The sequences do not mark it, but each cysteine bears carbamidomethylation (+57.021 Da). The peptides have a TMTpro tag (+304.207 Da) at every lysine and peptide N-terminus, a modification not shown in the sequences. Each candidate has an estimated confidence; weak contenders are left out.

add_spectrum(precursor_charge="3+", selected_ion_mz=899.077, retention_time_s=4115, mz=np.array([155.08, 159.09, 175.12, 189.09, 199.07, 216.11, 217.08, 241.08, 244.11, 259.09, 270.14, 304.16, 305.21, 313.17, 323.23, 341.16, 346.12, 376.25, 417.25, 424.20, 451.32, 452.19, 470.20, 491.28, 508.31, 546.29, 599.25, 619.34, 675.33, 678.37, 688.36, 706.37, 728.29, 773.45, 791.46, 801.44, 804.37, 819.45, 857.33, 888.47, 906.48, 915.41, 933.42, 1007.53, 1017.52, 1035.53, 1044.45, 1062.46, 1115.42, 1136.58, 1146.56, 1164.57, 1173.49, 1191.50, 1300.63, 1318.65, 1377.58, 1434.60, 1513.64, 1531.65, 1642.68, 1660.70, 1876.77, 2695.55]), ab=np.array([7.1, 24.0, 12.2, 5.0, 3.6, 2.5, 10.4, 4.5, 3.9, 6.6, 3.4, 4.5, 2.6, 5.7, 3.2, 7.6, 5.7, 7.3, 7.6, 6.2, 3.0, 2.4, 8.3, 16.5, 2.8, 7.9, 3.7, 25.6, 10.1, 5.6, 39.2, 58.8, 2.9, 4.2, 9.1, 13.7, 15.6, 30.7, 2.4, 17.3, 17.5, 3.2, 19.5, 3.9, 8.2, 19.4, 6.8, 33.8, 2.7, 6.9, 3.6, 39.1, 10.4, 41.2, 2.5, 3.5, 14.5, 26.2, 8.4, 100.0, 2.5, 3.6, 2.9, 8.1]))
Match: ADQSISEEPGWEEEEEELER
Chance of being right: 99%
Competing matches: none
Mods: only the fixed ones
Explained intensity: 95%
Bonds covered: 19 of 19
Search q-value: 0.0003
Neutral mass: 2694.209 Da
Residues whose order the peaks leave open: none
Identified fragments:
* 1531.65 = y12
* 706.37 = b4
* 1191.50 = y9
* 688.36 = b4-H2O
* 1164.57 = b8
* 1062.46 = y8
* 819.45 = b5
* 1434.60 = y11
* 619.34 = b3
* 159.09 = W immonium
* 933.42 = y7
* 1035.53 = b7
* 906.48 = b6
* 888.47 = b6-H2O
* 491.28 = b2
* 804.37 = y6
* 1377.58 = y10
* 801.44 = b5-H2O
* 175.12 = y1
* 217.08 = SE internal
* 1173.49 = y9-H2O
* 675.33 = y5
* 791.46 = a5
* 1513.64 = y12-H2O
* 470.20 = EPGW internal
* 1017.52 = b7-H2O
* 546.29 = y4
* 341.16 = PGW internal
* 417.25 = y3
* 376.25 = b1
* 155.08 = PG internal
* 1136.58 = a8
* 1044.45 = y8-H2O
* 259.09 = EE internal
* 346.12 = SEE internal
* 678.37 = a4
* 189.09 = SE-CO internal
* 241.08 = EE-H2O internal
* 304.16 = y2
* 244.11 = GW internal
* 1007.53 = a7
* 599.25 = PGWEE internal
* 199.07 = SE-H2O internal
* 1146.56 = b8-H2O
* 1660.70 = y13
* 1318.65 = b10
* 915.41 = y7-H2O
* 728.29 = PGWEEE internal
* 1876.77 = y15
* 305.21 = tag ion
* 1642.68 = y13-H2O
* 1300.63 = b10-H2O
* 216.11 = GW-CO internal

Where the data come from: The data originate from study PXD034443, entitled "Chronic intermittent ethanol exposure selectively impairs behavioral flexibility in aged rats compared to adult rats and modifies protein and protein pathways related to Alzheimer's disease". Material from Rattus norvegicus was analysed. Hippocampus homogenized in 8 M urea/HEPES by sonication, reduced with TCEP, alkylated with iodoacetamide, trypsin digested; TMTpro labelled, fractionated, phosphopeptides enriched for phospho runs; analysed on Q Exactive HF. Enzymatic digestion was performed using trypsin. Instrument for these spectra: Q Exactive HF.